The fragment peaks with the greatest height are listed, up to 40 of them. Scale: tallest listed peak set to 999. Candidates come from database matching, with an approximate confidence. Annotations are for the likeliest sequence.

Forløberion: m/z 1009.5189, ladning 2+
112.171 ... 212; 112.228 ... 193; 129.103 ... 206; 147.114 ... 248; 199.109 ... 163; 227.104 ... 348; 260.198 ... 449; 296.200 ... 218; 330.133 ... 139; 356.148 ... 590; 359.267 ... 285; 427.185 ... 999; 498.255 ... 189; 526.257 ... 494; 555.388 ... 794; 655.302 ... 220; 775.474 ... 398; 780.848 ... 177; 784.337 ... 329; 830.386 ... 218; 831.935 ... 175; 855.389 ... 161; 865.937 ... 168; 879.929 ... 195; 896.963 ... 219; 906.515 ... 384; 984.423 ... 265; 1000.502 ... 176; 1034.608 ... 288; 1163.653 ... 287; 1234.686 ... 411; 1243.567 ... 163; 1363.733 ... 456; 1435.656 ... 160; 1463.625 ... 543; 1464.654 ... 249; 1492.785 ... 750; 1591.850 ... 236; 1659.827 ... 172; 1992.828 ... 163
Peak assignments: 147.114 y1, 260.198 y2, 359.267 y3, 555.388 y5, 775.474 y7, 906.515 y8, 1034.608 y9, 1163.653 y10, 1234.686 y11, 1363.733 y12, 1492.785 y13, 1591.850 y14, 831.935 y15²⁺, 227.104 b2, 356.148 b3, 427.185 b4, 526.257 b5, 655.302 b6, 784.337 b7, 855.389 b8, 984.423 b9, 1243.567 b11, 1463.625 b13, 780.848 b14²⁺, 830.386 b15²⁺, 879.929 b16²⁺, 129.103 y1-H2O, 199.109 a2, 498.255 a5, 1435.656 a13, 1000.502 parent-H2O²⁺, 296.200 internal PVV, 330.133 internal EEA
First choice: PEEAVEEAEKMGYPVVLK [99%]
Mods: none
Molecular formula: C90H144N20O30S
Matched intensity: 89%
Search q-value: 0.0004
From protein: Acetyltransferase (SAMN02745219_01243, A0A1M6ELP2)

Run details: The biological source of the sample is Desulfofundulus sp. TPOSR. Proteolysis was carried out with trypsin. The instrument was Orbitrap Exploris 480, and the fragmentation method was HCD.